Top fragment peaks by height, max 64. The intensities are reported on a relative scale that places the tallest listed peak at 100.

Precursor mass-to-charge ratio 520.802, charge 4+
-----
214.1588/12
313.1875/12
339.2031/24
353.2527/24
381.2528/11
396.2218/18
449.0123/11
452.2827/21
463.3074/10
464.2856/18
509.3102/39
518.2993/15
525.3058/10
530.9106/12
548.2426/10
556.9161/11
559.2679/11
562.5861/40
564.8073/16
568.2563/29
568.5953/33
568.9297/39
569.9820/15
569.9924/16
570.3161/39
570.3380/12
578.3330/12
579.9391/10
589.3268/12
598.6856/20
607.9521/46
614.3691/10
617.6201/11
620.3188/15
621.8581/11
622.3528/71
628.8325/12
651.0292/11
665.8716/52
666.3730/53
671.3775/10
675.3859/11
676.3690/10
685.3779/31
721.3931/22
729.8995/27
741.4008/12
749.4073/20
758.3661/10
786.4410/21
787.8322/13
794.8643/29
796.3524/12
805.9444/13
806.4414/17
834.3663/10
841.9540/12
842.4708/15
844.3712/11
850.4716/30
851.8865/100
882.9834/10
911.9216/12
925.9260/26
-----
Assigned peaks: y11++ at 622.3528 | y12++ +S at 665.8716 | y13++ +Q at 729.8995 | y14++ +L at 786.4410 | y15++ +Q at 850.4716 | b4 at 381.2528 | b5 +Q at 509.3102 | y13-NH3++ at 721.3931 | y15-NH3++ at 841.9540 | a4 at 353.2527 | PSK internal at 313.1875 | PIQ internal at 339.2031 | GPIQ internal at 396.2218 | y12++ iso1 at 666.3730
Proposed sequence: LGPIQLQSPSKEKRSLDLA 90%
Modified residues: none; Molecular formula: C91H158N26O29; Theoretical neutral mass: 2079.1688 Da; Bond coverage: 5 of 18; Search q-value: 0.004; From protein: Scavenger receptor cysteine-rich domain-containing protein DMBT1 (Dmbt1, Q60997); Protein positions: 2015-2033; Species: Mus musculus; Neutral mass: 2079.179 Da; Residues whose order the peaks leave open: L1-I4, P9-A19

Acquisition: The sample was sourced from Mus musculus. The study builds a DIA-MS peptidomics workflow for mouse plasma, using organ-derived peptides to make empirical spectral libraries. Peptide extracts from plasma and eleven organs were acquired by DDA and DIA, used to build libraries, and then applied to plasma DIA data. Conditions of this sample: material: pancreas; extract: endogenous peptide extract. The peptides were not produced by a protease digestion step. Instrument: timsTOF HT.